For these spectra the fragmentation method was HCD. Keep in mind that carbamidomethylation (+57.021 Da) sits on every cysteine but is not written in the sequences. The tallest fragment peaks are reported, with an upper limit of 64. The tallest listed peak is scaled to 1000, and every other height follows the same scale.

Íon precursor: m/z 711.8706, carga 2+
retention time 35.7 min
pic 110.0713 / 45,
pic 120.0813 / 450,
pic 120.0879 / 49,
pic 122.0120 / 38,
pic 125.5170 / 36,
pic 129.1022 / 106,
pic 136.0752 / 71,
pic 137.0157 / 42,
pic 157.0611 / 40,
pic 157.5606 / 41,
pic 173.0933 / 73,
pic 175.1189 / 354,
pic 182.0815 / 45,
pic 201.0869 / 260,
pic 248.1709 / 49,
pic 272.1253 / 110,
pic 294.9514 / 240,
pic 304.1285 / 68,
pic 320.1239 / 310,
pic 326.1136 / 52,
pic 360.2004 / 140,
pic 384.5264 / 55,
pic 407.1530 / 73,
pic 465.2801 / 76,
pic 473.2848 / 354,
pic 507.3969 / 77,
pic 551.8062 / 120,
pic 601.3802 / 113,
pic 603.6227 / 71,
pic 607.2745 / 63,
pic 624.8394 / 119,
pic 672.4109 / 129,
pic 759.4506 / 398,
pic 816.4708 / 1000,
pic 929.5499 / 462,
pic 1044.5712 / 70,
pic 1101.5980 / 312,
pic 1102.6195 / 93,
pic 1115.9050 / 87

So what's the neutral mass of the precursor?
The calculation (m/z − 1.00728) × 2 returns 1421.727 Da.

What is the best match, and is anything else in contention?
  SSFGDLGSAKLGQR (high)

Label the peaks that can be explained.
- imm F, 120.0813
- b2-H2O, 157.0611
- y1, 175.1189
- b3-H2O, 304.1285
- int. FGD, 320.1239
- y3, 360.2004
- y9++, 465.2801
- y4, 473.2848
- y5, 601.3802
- b6, 607.2745
- y12++, 624.8394
- y6, 672.4109
- y7, 759.4506
- y8, 816.4708
- y9, 929.5499
- y10, 1044.5712
- y11, 1101.5980